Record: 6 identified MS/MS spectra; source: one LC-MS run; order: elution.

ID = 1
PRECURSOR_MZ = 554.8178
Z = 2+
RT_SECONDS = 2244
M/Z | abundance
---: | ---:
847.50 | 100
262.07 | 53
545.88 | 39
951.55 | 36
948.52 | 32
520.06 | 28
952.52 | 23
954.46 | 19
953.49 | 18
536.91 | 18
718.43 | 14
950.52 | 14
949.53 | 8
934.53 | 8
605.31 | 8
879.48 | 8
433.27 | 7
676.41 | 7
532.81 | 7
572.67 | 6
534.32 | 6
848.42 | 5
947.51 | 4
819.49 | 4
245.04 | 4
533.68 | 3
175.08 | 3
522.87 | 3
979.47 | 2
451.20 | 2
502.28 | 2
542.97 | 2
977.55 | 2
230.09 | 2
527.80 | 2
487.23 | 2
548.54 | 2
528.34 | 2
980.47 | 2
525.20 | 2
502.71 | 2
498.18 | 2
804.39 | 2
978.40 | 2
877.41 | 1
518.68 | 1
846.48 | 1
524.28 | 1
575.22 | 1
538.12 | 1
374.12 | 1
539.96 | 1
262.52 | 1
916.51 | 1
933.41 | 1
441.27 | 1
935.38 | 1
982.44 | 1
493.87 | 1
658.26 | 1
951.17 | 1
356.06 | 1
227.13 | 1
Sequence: (+304.21)-QTALESR [99%]
Monoisotopic mass: 1107.6209 Da
Explained intensity: 48%
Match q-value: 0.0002
Species: Streptomyces formicae
Neutral mass: 1107.621 Da
Peak annotations: {"y1": 175.08, "y2-NH3": 245.04, "y2": 262.07, "b1": 433.27, "b2": 534.32, "p-H2O++": 545.88, "b3": 605.31, "y6": 676.41, "b4": 718.43, "a5": 819.49, "b5": 847.50, "b5 isotope": 848.42, "b6": 934.53, "b6 isotope": 935.38}

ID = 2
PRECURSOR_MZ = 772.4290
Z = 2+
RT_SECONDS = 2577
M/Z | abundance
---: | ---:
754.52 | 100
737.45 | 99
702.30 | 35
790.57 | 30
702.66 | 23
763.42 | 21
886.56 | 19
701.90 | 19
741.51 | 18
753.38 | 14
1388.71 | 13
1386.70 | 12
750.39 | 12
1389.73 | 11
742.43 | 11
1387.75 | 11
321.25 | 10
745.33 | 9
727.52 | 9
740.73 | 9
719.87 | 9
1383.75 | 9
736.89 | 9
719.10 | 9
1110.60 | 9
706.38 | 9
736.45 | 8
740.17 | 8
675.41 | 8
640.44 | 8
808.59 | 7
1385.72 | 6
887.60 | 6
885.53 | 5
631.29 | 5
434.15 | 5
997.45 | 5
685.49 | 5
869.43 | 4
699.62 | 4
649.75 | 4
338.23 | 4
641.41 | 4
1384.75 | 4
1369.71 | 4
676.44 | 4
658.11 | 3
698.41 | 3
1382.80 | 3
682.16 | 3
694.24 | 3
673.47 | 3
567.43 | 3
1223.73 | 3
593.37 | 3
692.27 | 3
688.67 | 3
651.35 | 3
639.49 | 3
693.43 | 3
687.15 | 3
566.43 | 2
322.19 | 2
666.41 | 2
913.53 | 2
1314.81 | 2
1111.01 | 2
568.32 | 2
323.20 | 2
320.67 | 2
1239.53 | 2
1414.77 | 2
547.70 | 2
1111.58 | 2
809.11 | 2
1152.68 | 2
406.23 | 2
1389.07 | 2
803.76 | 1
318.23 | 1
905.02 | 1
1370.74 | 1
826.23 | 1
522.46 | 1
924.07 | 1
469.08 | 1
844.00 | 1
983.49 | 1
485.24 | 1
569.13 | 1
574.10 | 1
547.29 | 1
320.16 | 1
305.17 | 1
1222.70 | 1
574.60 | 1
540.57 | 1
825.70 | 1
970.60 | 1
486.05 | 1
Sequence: (+304.21)-ELQTHGSAGLAR [90%]
Monoisotopic mass: 1542.8439 Da
Explained intensity: 11%
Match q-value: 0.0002
Species: Streptomyces formicae
Neutral mass: 1542.843 Da
Peak annotations: {"b1": 434.15, "y7": 631.29, "b3": 675.41, "b3 isotope": 676.44, "y8-H2O": 750.39, "p-H2O++": 763.42, "y9": 869.43, "a5": 885.53, "b5": 913.53, "y10": 997.45, "y11": 1110.60, "b11": 1369.71, "b11 isotope": 1370.74}

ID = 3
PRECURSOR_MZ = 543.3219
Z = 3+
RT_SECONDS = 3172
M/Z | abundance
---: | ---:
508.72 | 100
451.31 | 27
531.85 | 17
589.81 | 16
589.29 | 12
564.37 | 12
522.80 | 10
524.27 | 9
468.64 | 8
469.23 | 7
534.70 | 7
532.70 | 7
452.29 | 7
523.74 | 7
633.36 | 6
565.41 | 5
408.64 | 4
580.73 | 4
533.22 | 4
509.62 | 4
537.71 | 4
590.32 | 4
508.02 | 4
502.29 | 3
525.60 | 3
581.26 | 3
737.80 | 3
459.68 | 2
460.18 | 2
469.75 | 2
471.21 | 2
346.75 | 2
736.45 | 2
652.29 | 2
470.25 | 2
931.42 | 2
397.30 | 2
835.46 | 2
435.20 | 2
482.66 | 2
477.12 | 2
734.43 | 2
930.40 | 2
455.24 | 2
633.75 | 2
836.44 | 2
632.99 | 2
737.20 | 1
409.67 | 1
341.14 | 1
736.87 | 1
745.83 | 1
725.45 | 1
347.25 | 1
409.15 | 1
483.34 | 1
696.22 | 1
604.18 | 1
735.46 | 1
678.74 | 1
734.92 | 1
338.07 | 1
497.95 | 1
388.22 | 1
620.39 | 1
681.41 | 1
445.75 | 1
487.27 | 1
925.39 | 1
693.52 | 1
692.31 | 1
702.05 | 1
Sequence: (+304.21)-VTDTNTQIK(+304.21) [90%]
Monoisotopic mass: 1626.9438 Da
Explained intensity: 21%
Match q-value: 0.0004
Species: Streptomyces formicae
Neutral mass: 1626.944 Da
Peak annotations: {"y3++": 346.75, "y1": 451.31, "y1 isotope": 452.29, "b7-H2O++ or b7-NH3++": 524.27, "y2": 564.37, "y2 isotope": 565.41, "b8++": 589.81}

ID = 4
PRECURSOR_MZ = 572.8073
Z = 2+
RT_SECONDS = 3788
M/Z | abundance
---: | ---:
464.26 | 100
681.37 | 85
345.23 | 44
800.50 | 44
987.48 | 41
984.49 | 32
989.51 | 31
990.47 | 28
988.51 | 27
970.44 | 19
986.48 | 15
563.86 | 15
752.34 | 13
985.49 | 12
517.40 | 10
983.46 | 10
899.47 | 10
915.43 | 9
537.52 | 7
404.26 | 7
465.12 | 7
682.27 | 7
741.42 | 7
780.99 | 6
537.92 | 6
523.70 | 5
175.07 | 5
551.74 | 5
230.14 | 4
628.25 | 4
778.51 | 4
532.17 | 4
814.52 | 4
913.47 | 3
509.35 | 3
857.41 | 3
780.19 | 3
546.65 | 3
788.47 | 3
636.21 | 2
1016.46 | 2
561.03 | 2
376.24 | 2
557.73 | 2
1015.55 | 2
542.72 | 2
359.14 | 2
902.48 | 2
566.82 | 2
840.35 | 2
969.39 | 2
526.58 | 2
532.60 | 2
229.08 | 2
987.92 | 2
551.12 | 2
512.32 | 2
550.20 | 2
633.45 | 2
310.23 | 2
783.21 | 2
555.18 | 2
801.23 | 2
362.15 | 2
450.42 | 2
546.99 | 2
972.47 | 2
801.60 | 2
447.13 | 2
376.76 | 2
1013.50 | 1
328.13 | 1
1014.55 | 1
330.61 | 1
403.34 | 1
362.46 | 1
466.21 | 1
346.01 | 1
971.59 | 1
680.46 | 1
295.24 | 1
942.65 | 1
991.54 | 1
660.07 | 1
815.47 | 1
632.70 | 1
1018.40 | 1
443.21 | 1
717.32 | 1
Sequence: (+304.21)-GFGDAFAR [99%]
Monoisotopic mass: 1143.5997 Da
Explained intensity: 37%
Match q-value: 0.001
Species: Streptomyces formicae
Neutral mass: 1143.600 Da
Peak annotations: {"y1": 175.07, "y3-NH3": 376.24, "y4": 464.26, "y4 isotope": 465.12, "b2": 509.35, "p-H2O++": 563.86, "b4": 681.37, "b4 isotope": 682.27, "b5": 752.34, "b6": 899.47, "b7": 970.44, "b7 isotope": 971.59}

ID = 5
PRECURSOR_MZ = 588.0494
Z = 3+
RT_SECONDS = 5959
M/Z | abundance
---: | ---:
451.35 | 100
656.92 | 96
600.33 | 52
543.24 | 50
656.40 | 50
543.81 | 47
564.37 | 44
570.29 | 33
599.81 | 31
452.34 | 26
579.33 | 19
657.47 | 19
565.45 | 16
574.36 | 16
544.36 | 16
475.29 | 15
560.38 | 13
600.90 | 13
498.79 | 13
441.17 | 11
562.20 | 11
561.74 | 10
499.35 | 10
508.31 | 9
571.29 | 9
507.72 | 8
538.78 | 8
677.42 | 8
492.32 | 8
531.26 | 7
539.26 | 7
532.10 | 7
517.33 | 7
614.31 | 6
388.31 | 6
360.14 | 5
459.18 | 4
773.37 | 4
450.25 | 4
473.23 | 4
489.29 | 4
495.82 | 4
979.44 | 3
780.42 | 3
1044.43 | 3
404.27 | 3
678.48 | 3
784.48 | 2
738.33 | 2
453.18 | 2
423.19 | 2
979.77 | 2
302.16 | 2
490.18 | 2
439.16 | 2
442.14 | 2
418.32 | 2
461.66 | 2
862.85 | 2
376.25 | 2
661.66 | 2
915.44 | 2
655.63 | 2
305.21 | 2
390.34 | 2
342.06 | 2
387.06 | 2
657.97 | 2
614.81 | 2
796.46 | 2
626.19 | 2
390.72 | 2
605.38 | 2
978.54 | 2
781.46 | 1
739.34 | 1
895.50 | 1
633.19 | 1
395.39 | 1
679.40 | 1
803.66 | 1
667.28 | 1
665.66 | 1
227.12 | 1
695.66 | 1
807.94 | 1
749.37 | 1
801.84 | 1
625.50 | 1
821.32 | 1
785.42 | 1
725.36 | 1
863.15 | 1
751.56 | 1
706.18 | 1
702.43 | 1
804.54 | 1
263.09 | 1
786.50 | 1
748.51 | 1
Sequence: (+304.21)-GLVPLTEALLK(+304.21) [99%]
Monoisotopic mass: 1761.1261 Da
Explained intensity: 44%
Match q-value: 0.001
Species: Streptomyces formicae
Neutral mass: 1761.126 Da
Peak annotations: {"y1": 451.35, "y1 isotope": 452.34, "b2": 475.29, "b7-H2O++": 498.79, "b7++": 508.31, "b8++": 543.24, "y2": 564.37, "y2 isotope": 565.45, "b3": 574.36, "b9++": 600.33, "b10++": 656.40, "y3": 677.42, "y3 isotope": 678.48, "b5": 784.48, "b5 isotope": 785.42}

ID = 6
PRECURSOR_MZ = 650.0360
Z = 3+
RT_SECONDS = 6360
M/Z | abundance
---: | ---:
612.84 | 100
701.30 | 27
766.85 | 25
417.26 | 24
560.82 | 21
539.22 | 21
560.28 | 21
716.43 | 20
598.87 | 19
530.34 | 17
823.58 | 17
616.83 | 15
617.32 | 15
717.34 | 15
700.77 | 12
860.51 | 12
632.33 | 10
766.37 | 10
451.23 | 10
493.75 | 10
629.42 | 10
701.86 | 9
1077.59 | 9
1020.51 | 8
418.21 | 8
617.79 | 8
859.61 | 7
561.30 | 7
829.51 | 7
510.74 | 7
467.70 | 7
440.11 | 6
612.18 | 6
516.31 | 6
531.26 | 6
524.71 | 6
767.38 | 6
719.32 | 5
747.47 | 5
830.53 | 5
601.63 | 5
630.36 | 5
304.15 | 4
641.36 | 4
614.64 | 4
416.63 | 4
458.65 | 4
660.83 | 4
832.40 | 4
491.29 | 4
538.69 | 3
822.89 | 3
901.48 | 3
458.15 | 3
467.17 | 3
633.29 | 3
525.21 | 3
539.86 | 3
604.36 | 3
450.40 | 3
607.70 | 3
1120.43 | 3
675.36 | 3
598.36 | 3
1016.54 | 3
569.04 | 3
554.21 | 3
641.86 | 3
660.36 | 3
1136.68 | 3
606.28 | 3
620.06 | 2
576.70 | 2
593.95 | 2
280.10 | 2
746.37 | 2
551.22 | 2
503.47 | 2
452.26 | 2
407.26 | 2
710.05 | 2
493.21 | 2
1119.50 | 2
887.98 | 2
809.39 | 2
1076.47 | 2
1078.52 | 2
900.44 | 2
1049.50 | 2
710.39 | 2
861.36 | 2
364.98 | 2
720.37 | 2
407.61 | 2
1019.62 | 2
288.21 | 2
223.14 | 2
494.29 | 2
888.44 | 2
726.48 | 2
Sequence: (+304.21)-GEIDLTDAISVLIER [90%]
Monoisotopic mass: 1947.0849 Da
Explained intensity: 30%
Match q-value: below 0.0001
Species: Streptomyces formicae
Neutral mass: 1947.086 Da
Peak annotations: {"y2": 304.15, "y3": 417.26, "y3 isotope": 418.21, "y8++": 451.23, "b2": 491.29, "y4": 530.34, "y4 isotope": 531.26, "b8++": 560.28, "b3": 604.36, "b9++": 616.83, "y5": 629.42, "y5 isotope": 630.36, "b4-H2O or b11-H2O++": 701.30, "y6": 716.43, "b4": 719.32, "b4 isotope": 720.37, "b12++": 766.85, "y7": 829.51, "b5": 832.40, "b8": 1119.50}

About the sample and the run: The sample material stems from Streptomyces formicae. Conditions of this sample: material: whole-cell biomass; medium: SFM agar; time: 5 days growth. The proteins had been digested by trypsin. MS instrument: Orbitrap Eclipse | fragmentation: CID. Expect fragment mass errors of up to 0.5 m/z.